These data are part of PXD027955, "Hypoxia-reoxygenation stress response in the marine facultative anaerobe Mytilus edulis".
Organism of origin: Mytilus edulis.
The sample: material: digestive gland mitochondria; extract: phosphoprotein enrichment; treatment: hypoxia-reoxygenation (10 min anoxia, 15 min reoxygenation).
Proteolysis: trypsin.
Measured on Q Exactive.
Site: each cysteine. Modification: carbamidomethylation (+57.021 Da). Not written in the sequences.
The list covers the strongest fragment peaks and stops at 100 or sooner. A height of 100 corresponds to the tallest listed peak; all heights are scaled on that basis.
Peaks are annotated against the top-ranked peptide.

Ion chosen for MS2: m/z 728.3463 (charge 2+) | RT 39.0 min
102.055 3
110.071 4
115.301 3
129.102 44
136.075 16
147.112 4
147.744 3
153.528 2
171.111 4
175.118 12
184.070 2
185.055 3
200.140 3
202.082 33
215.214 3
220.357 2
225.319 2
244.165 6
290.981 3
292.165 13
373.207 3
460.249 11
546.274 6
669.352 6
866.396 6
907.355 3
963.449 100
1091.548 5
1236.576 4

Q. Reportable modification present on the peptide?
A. None.

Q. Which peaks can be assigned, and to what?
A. 136.08 -> imm(Y), 171.11 -> internal AV, 175.12 -> y1, 184.07 -> b2-H2O, 185.06 -> b2-NH3, 202.08 -> b2, 292.17 -> internal YK, 460.25 -> y4, 546.27 -> y9²⁺, 866.40 -> y7, 963.45 -> y8, 1091.55 -> y9

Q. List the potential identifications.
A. SNYKPYQDAVDR (99%)